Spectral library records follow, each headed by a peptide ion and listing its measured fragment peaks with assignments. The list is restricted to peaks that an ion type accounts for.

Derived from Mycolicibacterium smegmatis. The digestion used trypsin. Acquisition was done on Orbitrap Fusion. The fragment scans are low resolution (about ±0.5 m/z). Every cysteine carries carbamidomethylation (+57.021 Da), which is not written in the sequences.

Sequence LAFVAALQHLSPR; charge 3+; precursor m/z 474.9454
120.24 ... 83 immonium F, 157.10 ... 100 a2 or y1-H2O, 175.11 ... 44 y1, 185.14 ... 75 b2, 272.25 ... 29 y2, 305.31 ... 26 y5(2+), 359.20 ... 62 y3, 425.71 ... 24 y7(2+), 461.46 ... 33 y8(2+), 472.30 ... 41 y4,
496.95 ... 57 y9(2+), 546.48 ... 19 y10(2+), 567.37 ... 9 b11-H2O(2+), 609.39 ... 79 y5, 610.35 ... 23 y5 M+1, 655.41 ... 9 y12(2+), 719.49 ... 7 y6-H2O, 737.40 ... 47 y6, 738.45 ... 18 y6 M+1, 850.49 ... 36 y7,
851.55 ... 15 y7 M+1, 921.56 ... 29 y8, 922.60 ... 17 y8 M+1, 975.63 ... 7 y9-NH3, 992.62 ... 63 y9, 993.54 ... 25 y9 M+1, 1091.66 ... 9 y10
Posterior probability: 0.99

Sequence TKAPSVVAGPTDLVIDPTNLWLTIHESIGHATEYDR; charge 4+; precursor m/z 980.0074
136.09 ... 12 immonium Y, 159.08 ... 19 immonium W, 175.08 ... 44 y1, 230.17 ... 12 b2, 243.16 ... 10 b5(2+), 301.18 ... 14 b3, 398.25 ... 18 b4, 563.06 ... 20 b12(2+), 619.38 ... 14 b13(2+), 683.40 ... 27 y5 or b7,
764.56 ... 14 y13(2+), 871.69 ... 22 y15(2+), 948.46 ... 14 y8, 964.60 ... 38 y16(2+), 1078.21 ... 24 y18(2+), 1124.64 ... 21 b12, 1125.70 ... 13 b12 M+1, 1148.52 ... 18 y10, 1177.41 ... 100 y20(2+), 1234.94 ... 33 y21(2+),
1237.78 ... 13 b13, 1238.70 ... 12 b13 M+1, 1277.56 ... 11 y11, 1336.89 ... 9 b14, 1414.53 ... 10 y12
Posterior probability: 0.99

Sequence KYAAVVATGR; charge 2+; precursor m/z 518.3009
136.10 ... 7 immonium Y, 158.03 ... 4 y1-NH3, 175.10 ... 10 y1, 232.11 ... 3 y2, 264.18 ... 3 a2, 274.14 ... 11 b2-H2O, 292.15 ... 9 b2, 316.25 ... 4 y3-NH3, 345.20 ... 6 b3-H2O, 363.16 ... 7 b3,
387.22 ... 5 y4-NH3, 404.31 ... 12 y4, 405.26 ... 4 y4 M+1, 434.22 ... 5 b4, 503.28 ... 27 y5, 504.24 ... 7 y5 M+1, 602.39 ... 30 y6, 603.33 ... 5 y6 M+1, 673.43 ... 33 y7, 674.40 ... 9 y7 M+1,
744.50 ... 100 y8, 745.46 ... 23 y8 M+1, 907.58 ... 69 y9, 908.54 ... 21 y9 M+1
Posterior probability: 0.99

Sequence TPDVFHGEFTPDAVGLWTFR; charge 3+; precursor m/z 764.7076
157.11 ... 11 y1-H2O, 159.04 ... 19 immonium W, 171.12 ... 14 a2, 175.16 ... 27 y1, 199.17 ... 57 b2, 286.17 ... 18 a3, 314.15 ... 15 b3, 385.22 ... 11 a4, 413.20 ... 9 b4, 423.26 ... 10 y3,
442.34 ... 20 b8(2+), 557.47 ... 13 b10-H2O(2+), 581.34 ... 10 y10(2+), 609.36 ... 32 y4, 610.39 ... 17 y4 M+1, 663.51 ... 10 b12-H2O(2+), 672.53 ... 8 b12(2+), 722.34 ... 15 y5, 779.44 ... 100 y6, 780.50 ... 55 y6 M+1,
878.51 ... 38 y7, 879.48 ... 22 y7 M+1, 883.40 ... 12 b8, 949.51 ... 42 y8, 950.51 ... 8 y8 M+1, 1030.41 ... 23 b9, 1031.30 ... 9 b9 M+1, 1064.65 ... 13 y9, 1065.55 ... 10 y9 M+1, 1161.66 ... 36 y10,
1162.63 ... 22 y10 M+1
Posterior probability: 0.99

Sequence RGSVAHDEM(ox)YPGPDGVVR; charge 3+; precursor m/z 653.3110
129.09 ... 11 a1, 136.15 ... 10 immonium Y, 157.13 ... 3 y1-H2O, 175.16 ... 12 y1, 283.22 ... 5 b3-H2O, 304.81 ... 13 b6(2+), 321.64 ... 12 y6(2+), 362.30 ... 55 b7(2+), 398.72 ... 33 y8(2+), 426.72 ... 52 b8(2+),
430.30 ... 35 y4, 471.22 ... 15 b5 or y9-H2O(2+), 500.39 ... 100 b9(2+), 582.00 ... 9 b10(2+), 608.37 ... 12 b6, 642.34 ... 9 y6, 699.33 ... 25 y7, 700.34 ... 9 y7 M+1, 723.45 ... 5 b7, 793.37 ... 8 b15(2+),
796.44 ... 87 y8, 797.40 ... 25 y8 M+1, 959.51 ... 14 y9, 960.46 ... 6 y9 M+1, 999.38 ... 4 b9, 1000.51 ... 2 b9 M+1, 1162.49 ... 4 b10
Posterior probability: 0.99

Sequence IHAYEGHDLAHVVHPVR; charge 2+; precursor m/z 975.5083
175.14 ... 64 y1, 223.20 ... 26 a2, 251.15 ... 90 b2, 304.15 ... 12 b3-H2O, 322.28 ... 94 b3, 371.25 ... 97 y3, 372.27 ... 20 y3 M+1, 457.29 ... 13 a4, 485.32 ... 21 b4, 508.35 ... 87 y4,
509.33 ... 7 y4 M+1, 586.35 ... 14 a5, 607.40 ... 28 y5, 614.27 ... 17 b5, 640.56 ... 22 y11(2+), 669.11 ... 18 y12(2+), 671.34 ... 18 b6, 706.52 ... 44 y6, 733.65 ... 15 y13(2+), 780.47 ... 20 a7,
815.18 ... 51 y14(2+), 843.48 ... 51 y7, 844.37 ... 26 y7 M+1, 850.66 ... 100 y15(2+), 914.55 ... 45 y8, 919.27 ... 88 y16(2+), 923.52 ... 39 b8, 966.60 ... 54 parent-H2O(2+), 1027.67 ... 53 y9, 1028.79 ... 22 y9 M+1,
1036.43 ... 18 b9, 1107.58 ... 17 b10, 1108.52 ... 10 b10 M+1, 1142.66 ... 32 y10, 1143.64 ... 17 y10 M+1, 1244.64 ... 15 b11, 1245.45 ... 7 b11 M+1, 1262.77 ... 5 y11-NH3, 1279.83 ... 26 y11, 1280.78 ... 16 y11 M+1,
1336.86 ... 62 y12, 1337.76 ... 10 y12 M+1, 1343.72 ... 16 b12, 1344.85 ... 14 b12 M+1, 1442.74 ... 9 b13, 1448.87 ... 5 y13-NH3, 1579.95 ... 7 b14
Posterior probability: 0.99